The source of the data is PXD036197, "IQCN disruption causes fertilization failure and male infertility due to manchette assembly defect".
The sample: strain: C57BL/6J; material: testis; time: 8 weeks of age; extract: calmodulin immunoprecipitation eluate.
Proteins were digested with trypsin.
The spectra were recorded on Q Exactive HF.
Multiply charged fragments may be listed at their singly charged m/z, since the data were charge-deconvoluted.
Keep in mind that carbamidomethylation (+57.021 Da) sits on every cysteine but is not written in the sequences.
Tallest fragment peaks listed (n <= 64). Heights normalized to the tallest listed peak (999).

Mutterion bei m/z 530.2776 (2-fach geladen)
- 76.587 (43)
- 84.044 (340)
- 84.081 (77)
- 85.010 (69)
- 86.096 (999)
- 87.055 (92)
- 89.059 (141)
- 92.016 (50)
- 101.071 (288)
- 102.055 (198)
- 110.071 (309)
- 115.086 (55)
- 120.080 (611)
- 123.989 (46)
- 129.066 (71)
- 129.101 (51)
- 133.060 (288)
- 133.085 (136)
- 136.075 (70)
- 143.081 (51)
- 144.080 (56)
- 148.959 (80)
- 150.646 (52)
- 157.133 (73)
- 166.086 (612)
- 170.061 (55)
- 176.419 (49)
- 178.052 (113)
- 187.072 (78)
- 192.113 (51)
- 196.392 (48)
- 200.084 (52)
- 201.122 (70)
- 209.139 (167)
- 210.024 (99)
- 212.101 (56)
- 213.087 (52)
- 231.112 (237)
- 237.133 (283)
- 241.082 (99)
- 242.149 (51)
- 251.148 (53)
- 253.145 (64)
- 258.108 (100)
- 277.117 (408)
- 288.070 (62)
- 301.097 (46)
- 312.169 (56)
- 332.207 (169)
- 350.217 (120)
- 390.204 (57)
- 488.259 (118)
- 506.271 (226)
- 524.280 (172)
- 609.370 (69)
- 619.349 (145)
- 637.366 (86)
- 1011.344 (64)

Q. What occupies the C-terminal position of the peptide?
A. Phenylalanine, symbol F.

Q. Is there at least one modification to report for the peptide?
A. No, there is none to report.

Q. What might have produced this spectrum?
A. HVLSSLQEF (99%)

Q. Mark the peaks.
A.
166.086  y1 +F
237.133  b2 +HV
350.217  b3 +L
524.280  b5 +SS
637.366  b6 +L
277.117  y2-H2O
332.207  b3-H2O
506.271  b5-H2O
619.349  b6-H2O
209.139  a2
609.370  a6
201.122  int. LS
242.149  int. LQ
258.108  int. QE
84.044  Imm-E-H2O
86.096  Imm-L/I
101.071  Imm-Q
102.055  Imm-E
110.071  Imm-H
120.080  Imm-F

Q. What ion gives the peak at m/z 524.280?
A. That's b5 at m/z 524.280, in other words the first 5 residues (HVLSS), charge 1+.

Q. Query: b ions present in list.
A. b2, b3, b5 and b6.